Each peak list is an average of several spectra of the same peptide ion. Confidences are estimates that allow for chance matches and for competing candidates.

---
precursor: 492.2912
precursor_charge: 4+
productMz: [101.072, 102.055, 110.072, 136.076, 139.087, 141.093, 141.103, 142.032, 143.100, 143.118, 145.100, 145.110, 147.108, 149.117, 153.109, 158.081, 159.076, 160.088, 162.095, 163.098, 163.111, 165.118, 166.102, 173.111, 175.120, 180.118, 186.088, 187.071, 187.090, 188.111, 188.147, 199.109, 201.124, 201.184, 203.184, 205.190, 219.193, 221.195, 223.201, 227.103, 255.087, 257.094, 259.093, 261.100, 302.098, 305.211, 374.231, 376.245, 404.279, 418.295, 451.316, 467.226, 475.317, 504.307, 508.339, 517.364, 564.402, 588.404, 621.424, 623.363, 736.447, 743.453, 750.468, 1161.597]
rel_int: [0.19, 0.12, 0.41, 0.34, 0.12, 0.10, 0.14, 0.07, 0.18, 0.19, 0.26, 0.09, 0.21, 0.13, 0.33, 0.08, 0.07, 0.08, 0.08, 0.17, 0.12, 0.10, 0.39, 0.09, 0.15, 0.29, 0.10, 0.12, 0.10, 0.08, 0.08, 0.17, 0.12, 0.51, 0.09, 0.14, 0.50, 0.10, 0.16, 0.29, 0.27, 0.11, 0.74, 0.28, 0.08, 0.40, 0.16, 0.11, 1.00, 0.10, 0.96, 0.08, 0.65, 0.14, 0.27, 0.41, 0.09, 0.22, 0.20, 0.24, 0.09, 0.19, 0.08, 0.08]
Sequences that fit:
- (itraq8)-VAISGQDADLAGIK(itraq8) - confident
Mods: an iTRAQ 8-plex tag on the N-terminus and an iTRAQ 8-plex tag on K14 | Formula: C72[13C]14H148N22[15N]2O27 | Bond coverage: 7 of 13 | Organism: Escherichia coli
Peak assignments: imm. Q = 101.072 | int DAD = 302.098 | intact tag = 305.211 | b1 = 404.279 | y1 = 451.316 | b2 = 475.317 | y2 = 564.402 | b3 = 588.404 | y3 = 621.424 | b9 = 1161.597

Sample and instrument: The sample was obtained from Escherichia coli. The fragmentation method was HCD.